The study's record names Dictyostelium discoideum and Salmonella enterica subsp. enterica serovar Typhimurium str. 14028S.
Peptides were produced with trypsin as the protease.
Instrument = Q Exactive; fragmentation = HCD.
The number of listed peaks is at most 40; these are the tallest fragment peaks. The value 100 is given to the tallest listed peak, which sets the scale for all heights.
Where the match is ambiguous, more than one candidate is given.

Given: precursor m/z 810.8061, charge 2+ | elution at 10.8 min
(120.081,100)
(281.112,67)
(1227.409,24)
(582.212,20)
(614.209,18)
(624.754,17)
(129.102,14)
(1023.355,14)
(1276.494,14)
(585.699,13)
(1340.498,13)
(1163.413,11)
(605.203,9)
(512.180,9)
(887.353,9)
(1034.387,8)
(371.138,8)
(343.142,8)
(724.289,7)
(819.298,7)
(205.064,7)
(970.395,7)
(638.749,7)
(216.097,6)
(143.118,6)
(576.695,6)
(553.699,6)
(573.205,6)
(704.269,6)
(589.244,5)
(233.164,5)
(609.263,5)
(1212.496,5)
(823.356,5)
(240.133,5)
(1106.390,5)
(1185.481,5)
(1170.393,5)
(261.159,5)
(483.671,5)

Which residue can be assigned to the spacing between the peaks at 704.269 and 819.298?
The separation is 115.029, consistent with aspartate (D) at residue mass 115.027.

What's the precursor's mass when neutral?
1619.598 Da. Working: subtract the proton mass 1.00728 from the m/z, then multiply by 2.

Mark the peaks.
281.11 → y2
589.24 → b5
704.27 → b6
819.30 → b7
483.67 → b8^2
1023.36 → b9
512.18 → b9^2
1170.39 → b10
585.70 → b10^2
1227.41 → b11
614.21 → b11^2
1340.50 → b12
240.13 → b2-H2O
1106.39 → b10-CH4SO
576.70 → b10-H2O^2
1163.41 → b11-CH4SO
605.20 → b11-H2O^2
1276.49 → b12-CH4SO
205.06 → internal M(+15.99)G
233.16 → internal LF-CO
261.16 → internal LF
120.08 → Imm-F

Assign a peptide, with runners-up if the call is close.
KEESDDDM(+15.99)GM(+15.99)GLFD
Probability: 0.99